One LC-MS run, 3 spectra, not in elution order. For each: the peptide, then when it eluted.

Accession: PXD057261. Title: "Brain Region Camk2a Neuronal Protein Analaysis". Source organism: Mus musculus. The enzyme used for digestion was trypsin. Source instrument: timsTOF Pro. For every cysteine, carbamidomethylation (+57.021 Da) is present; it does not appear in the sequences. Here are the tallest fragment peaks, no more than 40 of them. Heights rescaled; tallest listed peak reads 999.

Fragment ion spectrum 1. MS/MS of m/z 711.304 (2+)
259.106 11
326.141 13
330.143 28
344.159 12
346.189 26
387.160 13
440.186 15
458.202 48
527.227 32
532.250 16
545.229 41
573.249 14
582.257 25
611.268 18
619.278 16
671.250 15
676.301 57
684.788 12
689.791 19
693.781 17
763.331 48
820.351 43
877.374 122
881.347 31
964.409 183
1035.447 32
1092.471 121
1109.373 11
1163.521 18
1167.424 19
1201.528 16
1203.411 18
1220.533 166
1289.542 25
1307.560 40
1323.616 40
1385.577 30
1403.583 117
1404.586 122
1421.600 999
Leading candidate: NSGAGASGGSGSGENGR [almost certain, 99%]
Interpreted peaks: 1421.600 precursor, 964.409 y11, 1220.533 y15, 877.374 y10, 1092.471 y13, 676.301 y7, 763.331 y8, 458.202 b6, 820.351 y9, 545.229 b7, 1307.560 y16, 1035.447 y12, 527.227 b7-H2O, 330.143 b4, 346.189 y3, 1289.542 y16-H2O, 582.257 y14^2, 1163.521 y14, 619.278 y6, 532.250 y5, 440.186 b6-H2O, 573.249 y14-H2O^2, 387.160 b5, 259.106 b3
Retention time: 3.9 min

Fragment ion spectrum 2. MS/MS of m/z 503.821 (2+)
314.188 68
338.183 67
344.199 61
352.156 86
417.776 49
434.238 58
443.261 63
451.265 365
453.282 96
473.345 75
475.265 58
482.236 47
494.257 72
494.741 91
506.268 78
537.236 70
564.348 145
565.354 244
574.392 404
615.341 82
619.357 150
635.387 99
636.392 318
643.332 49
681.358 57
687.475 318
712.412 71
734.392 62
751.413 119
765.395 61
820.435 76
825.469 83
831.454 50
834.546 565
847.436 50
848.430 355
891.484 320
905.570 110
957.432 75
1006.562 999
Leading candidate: TAFLTVVKK [almost certain, 99%]
Interpreted peaks: 834.546 y7, 574.392 y5, 687.475 y6, 473.345 y4, 417.776 y7^2
Retention time: 13.7 min

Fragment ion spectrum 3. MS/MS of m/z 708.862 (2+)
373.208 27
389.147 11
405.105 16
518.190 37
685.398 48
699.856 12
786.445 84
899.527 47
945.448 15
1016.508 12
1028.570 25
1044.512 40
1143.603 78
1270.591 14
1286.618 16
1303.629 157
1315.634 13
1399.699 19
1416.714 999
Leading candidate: ICDEITGRVPEK [almost certain, 99%]
Interpreted peaks: 1416.714 precursor, 1303.629 y11, 786.445 y7, 1143.603 y10, 685.398 y6, 899.527 y8, 1044.512 b9, 518.190 b4, 373.208 y3, 1028.570 y9, 405.105 internal CDE, 945.448 b8, 699.856 precursor-H2O^2, 389.147 b3
Retention time: 11.1 min